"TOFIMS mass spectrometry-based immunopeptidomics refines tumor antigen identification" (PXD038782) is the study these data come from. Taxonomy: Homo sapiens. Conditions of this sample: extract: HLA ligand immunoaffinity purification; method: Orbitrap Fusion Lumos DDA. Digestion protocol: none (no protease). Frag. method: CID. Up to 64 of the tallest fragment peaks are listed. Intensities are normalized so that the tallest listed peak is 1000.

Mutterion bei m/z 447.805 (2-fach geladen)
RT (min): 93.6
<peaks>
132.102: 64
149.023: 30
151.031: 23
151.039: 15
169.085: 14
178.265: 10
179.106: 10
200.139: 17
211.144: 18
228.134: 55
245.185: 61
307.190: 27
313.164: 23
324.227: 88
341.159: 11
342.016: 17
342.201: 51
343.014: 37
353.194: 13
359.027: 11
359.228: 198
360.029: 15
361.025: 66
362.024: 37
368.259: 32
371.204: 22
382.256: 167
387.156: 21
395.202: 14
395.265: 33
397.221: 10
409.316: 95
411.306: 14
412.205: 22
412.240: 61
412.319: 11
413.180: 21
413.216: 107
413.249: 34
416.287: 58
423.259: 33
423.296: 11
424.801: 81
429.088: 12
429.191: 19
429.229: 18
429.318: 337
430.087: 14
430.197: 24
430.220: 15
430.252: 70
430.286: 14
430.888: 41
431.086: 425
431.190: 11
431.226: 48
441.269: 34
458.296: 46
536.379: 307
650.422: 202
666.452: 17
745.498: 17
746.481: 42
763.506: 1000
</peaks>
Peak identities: 132.102 y(1), 245.185 y(2), 359.228 y(3), 458.296 y(4), 211.144 b(2), 324.227 b(3), 536.379 b(5), 650.422 b(6), 763.506 b(7), 342.201 y(3)-NH3, 441.269 y(4)-NH3, 745.498 b(7)-H2O, 746.481 b(7)-NH3, 200.139 int. NL-CO, 228.134 int. NL, 423.296 int. PLIV
Shortlist:
1) LPLIVNLI (0.85)
2) LPILVNII (0.15)
The I/L forms fit the peaks equally well.
Modified residues: none; Formula: C44H79N9O10; Theoretical neutral mass: 893.5950 Da; Intensity explained: 49%; Bond coverage: 6 of 7; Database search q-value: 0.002; Neutral mass: 893.595 Da; Residues whose order the peaks leave open: L1-P2